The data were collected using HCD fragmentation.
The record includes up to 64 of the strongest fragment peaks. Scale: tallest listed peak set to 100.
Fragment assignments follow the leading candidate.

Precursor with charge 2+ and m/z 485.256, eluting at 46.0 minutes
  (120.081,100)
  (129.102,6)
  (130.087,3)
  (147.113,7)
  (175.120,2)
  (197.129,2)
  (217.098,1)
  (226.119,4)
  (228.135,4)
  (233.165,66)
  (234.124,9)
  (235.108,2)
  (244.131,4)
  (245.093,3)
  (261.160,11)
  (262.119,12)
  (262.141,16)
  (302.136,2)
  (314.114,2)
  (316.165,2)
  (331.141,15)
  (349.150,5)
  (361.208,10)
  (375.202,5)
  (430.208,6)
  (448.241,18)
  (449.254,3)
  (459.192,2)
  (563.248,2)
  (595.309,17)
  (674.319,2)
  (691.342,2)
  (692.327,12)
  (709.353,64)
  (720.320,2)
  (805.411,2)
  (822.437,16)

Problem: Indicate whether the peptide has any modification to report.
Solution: No.

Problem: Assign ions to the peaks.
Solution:
- y1, 147.11
- y2, 262.14
- y3, 361.21
- y4, 448.24
- y5, 595.31
- y6, 709.35
- y7, 822.44
- b2, 261.16
- b3, 375.20
- y1-18, 129.10
- y1-17, 130.09
- y2-18, 244.13
- y6-17, 692.33
- y7-17, 805.41
- b6-17, 691.34
- a2, 233.17
- int(FS-18), 217.10
- int(LN), 228.14
- int(NF-28), 234.12
- int(FS), 235.11
- int(NF), 262.12
- int(SVD), 302.14
- int(NFS-18), 331.14
- int(NFS), 349.15
- imm. F, 120.08

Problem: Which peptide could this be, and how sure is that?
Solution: FLNFSVDK (99%)

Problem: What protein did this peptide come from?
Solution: Annexin A9 (ANXA9, O76027), residues 38 to 45.